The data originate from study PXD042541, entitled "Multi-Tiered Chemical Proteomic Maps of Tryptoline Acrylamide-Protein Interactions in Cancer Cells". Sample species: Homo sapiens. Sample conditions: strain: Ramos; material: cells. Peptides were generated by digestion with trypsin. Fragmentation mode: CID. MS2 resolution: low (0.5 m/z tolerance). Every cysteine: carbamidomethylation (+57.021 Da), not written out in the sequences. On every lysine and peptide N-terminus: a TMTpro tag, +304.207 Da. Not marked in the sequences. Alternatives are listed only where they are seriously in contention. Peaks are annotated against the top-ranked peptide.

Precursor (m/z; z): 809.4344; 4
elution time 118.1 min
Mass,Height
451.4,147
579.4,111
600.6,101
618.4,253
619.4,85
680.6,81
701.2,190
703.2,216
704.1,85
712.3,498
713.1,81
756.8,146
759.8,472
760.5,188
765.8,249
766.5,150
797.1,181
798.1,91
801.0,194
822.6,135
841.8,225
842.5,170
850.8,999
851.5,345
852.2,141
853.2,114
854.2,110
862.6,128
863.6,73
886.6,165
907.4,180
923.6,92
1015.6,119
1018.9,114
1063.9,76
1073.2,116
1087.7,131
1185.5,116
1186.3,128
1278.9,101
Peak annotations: 850.8 y12²⁺ | 712.3 b10²⁺ | 759.8 b11-H2O²⁺ | 618.4 b3 | 701.2 y9²⁺ | 797.1 b12²⁺ | 907.4 y13²⁺ | 451.4 y1 | 862.6 b5 | 1185.5 b19²⁺ | 1018.9 b16²⁺ | 579.4 y2 | 619.4 b3 isotope | 680.6 y3 | 863.6 b5 isotope
Interpretation: LEAPFTQDDTLGLENSHPVWTQK [very high, 99%]
PTMs: only the fixed ones
Molecular formula: C133[13C]14H226N32[15N]4O45
Calculated mass: 3233.6854 Da
Error: +7.1 ppm
Cleavages seen: 11 of 22
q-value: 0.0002
Protein: Transforming acidic coiled-coil-containing protein 3 (TACC3, Q9Y6A5)
Residues: 78-100
Species: Homo sapiens